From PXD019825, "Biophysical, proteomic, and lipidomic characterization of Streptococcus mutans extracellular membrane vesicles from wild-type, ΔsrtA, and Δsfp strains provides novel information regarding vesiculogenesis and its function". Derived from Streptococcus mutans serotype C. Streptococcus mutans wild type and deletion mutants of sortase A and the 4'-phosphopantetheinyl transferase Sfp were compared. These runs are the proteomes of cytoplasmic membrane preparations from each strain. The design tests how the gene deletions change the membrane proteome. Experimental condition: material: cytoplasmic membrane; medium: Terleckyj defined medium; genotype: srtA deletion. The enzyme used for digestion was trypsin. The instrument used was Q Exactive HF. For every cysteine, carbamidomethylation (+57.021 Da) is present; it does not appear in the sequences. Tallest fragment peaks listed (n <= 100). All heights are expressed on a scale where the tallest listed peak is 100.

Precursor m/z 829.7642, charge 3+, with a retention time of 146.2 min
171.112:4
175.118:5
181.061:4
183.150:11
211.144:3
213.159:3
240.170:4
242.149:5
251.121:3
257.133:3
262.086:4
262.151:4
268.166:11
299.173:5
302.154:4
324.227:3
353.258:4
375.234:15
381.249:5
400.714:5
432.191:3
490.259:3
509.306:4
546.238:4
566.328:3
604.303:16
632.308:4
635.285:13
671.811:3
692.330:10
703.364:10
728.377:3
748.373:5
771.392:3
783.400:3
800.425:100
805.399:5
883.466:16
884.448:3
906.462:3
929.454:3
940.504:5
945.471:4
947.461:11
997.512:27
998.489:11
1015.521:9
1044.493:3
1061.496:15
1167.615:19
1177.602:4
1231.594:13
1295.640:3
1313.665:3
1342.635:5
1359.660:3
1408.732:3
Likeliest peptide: LGMFDAIGPILQGLNM[+15.9949]PVNDLSR (99%)
PTMs: oxidation on M16; Chemical formula: C109H179N29O33S2; Theoretical neutral mass: 2486.2662 Da; Intensity explained: 83%; Bonds covered: 17 of 22; Residues whose order the peaks leave open: L1-G2, F4-A6, P9-I10, G13-L14
Peaks accounted for:
y7	800.425
b10-18	997.512
y11-64	1167.615
y5	604.303
y8-64	883.466
y3	375.234
y9	1061.496
y11	1231.594
b6	635.285
internal IGP	268.166
internal PI-28	183.150
y8	947.461
y6	703.364
b10	1015.521
b7	748.373
internal LQ	242.149
internal IGPI	381.249
internal LQG	299.173
y7^2	400.714
y12-17	1342.635
b8	805.399
y1	175.118
b3	302.154
b5-18	546.238
b2	171.112
y2	262.151
internal NM[+15.9949]	262.086
internal PILQG	509.306
y9-17	1044.493
y12	1359.660
y8-18	929.454
b9-18	884.448
y7-17	783.400
y13-17^2	728.377
internal PIL	324.227
internal GLNM[+15.9949]	432.191
internal PI	211.144
y4	490.259